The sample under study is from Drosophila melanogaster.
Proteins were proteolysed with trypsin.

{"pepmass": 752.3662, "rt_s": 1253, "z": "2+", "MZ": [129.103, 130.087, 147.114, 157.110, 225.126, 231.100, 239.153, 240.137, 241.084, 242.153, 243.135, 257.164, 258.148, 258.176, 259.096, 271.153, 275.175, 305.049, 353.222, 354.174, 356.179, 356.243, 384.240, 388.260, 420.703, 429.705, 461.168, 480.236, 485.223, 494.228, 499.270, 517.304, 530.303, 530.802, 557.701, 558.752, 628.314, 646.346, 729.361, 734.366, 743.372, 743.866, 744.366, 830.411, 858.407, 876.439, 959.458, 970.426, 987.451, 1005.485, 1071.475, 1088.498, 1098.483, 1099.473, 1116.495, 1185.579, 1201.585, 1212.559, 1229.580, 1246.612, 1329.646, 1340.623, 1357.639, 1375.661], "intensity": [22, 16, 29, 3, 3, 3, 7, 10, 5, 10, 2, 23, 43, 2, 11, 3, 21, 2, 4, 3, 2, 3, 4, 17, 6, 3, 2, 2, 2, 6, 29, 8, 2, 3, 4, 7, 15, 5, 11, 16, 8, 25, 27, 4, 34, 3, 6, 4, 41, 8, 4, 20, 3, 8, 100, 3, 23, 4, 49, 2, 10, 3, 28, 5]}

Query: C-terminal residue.
Lysine (K).

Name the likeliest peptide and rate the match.
- RNLDETEEELQK (0.99)

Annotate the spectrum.
1116.495 (b9+); 1229.580 (b10+); 258.148 (y2-NH3+); 987.451 (b8+); 858.407 (b7+); 499.270 (b4+); 147.114 (y1+); 1357.639 (b11+); 744.366 (prec-NH3++ M+1); 743.866 (prec-NH3++); 257.164 (y2-H2O+); 1201.585 (a10+); 129.103 (y1-H2O+); 275.175 (y2+); 1088.498 (a9+); 388.260 (y3+); 130.087 (y1-NH3+); 628.314 (b5+); 729.361 (b6+); 259.096 (EE internal); 242.153 (LQ internal); 1329.646 (a11+); 1099.473 (b9-NH3+); 517.304 (y4+); 1005.485 (y8+); 743.372 (prec-H2O++); 558.752 (b9++); 959.458 (a8+); 494.228 (b8++); 420.703 (b7-H2O++); 646.346 (y5+); 241.084 (EE-H2O internal); 1212.559 (b10-NH3+); 830.411 (a7+); 970.426 (b8-NH3+); 384.240 (b3+); 1340.623 (b11-NH3+); 231.100 (ET internal); 1098.483 (b9-H2O+); 356.243 (a3+); 271.153 (b2+); 429.705 (b7++); 876.439 (y7+); 225.126 (EL-H2O internal); 356.179 (b6-H2O++); 485.223 (b8-H2O++); 243.135 (EL internal)

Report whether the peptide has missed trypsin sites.
Missed sites: 1, after R1.

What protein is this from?
Myosin heavy chain, non-muscle (zip, Q99323), residues 1968 to 1979 (other genes whose proteins hold it: 1).

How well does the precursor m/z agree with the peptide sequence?
Error in ppm: -2.3 (calculated m/z 752.3679).